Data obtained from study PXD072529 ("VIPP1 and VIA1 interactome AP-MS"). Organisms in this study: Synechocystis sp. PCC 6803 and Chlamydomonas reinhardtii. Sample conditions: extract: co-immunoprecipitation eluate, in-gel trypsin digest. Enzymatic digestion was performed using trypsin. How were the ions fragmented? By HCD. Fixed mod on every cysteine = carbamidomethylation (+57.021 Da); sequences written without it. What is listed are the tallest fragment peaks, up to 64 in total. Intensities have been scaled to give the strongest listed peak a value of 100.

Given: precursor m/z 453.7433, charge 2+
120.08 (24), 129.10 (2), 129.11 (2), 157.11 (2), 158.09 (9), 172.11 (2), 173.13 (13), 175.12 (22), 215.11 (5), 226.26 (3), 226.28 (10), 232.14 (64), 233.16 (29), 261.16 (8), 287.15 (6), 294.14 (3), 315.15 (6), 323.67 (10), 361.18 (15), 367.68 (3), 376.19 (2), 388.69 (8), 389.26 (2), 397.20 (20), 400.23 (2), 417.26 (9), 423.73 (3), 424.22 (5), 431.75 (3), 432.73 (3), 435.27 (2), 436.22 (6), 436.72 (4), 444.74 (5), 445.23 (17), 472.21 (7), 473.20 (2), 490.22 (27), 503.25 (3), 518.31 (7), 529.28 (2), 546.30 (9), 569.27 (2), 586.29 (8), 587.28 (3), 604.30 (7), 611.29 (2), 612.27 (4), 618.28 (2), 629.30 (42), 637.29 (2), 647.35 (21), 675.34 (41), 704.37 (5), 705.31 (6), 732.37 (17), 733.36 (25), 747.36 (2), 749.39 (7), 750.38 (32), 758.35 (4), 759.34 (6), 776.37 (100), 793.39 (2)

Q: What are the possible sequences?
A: {"IFREEGR": "99%"}

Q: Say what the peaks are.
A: 120.08: imm F, 129.11: imm R, 157.11: y1-H2O, 158.09: y1-NH3, 175.12: y1, 215.11: y2-NH3, 232.14: y2, 233.16: a2, 261.16: b2, 315.15: y5-NH3²⁺, 323.67: y5²⁺, 361.18: y3, 388.69: y6-NH3²⁺, 389.26: a3, 397.20: y6²⁺, 400.23: b3-NH3, 417.26: b3, 444.74: parent-H2O²⁺, 445.23: parent-NH3²⁺, 472.21: y4-H2O, 473.20: y4-NH3, 490.22: y4, 518.31: a4, 529.28: b4-NH3, 546.30: b4, 629.30: y5-NH3, 647.35: a5, 675.34: b5, 704.37: a6, 732.37: b6, 776.37: y6-NH3, 793.39: y6

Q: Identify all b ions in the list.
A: b2, b3, b4, b5 and b6.